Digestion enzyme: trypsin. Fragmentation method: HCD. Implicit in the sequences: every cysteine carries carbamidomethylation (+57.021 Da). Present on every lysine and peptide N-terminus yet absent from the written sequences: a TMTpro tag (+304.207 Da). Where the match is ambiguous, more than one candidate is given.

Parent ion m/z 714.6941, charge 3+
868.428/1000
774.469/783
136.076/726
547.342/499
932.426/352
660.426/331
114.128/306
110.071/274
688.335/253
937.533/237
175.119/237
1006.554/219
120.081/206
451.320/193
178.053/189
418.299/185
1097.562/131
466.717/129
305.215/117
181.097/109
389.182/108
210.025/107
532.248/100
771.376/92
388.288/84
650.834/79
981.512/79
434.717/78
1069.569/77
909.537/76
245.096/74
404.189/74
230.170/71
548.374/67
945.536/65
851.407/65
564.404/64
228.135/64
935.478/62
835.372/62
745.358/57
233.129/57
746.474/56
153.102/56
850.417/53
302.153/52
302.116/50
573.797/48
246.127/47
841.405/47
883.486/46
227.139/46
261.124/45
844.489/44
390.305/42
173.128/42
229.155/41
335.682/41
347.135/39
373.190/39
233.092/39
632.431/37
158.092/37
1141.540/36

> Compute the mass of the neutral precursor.
Neutral mass: 2141.060 Da; formula: (m/z − 1.00728) × 3.

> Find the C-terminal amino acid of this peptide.
The residue is arginine (R).

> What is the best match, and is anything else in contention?
LELNYCIPM(ox)GVQGGDR [0.99]

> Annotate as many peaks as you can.
y1 175.119
y4 404.189
y5 532.248
y7 688.335
y8 835.372
y9 932.426
y9++ 466.717
b1 418.299
b2 547.342
b3 660.426
b4 774.469
b5 937.533
b6 1097.562
y1-NH3 158.092
y8-CH4SO 771.376
y9-CH4SO 868.428
y9-CH4SO++ 434.717
y10-CH4SO 981.512
y11-CH4SO 1141.540
a1 390.305
a3 632.431
a4 746.474
a5 909.537
a6 1069.569
internal-LN 228.135
internal-PM(ox) 245.096
internal-PM(ox)G 302.116
Y immonium 136.076
whole tag 305.215

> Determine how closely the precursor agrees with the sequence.
Expected m/z 714.6929; deviation +1.6 ppm.

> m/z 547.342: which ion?
Ion: b2. m/z: 547.342. Corresponds to the first 2 residues (LE), charge 1+.

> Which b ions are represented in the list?
b1, b2, b3, b4, b5 and b6.

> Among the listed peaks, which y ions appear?
y1, y4, y5, y7, y8 and y9.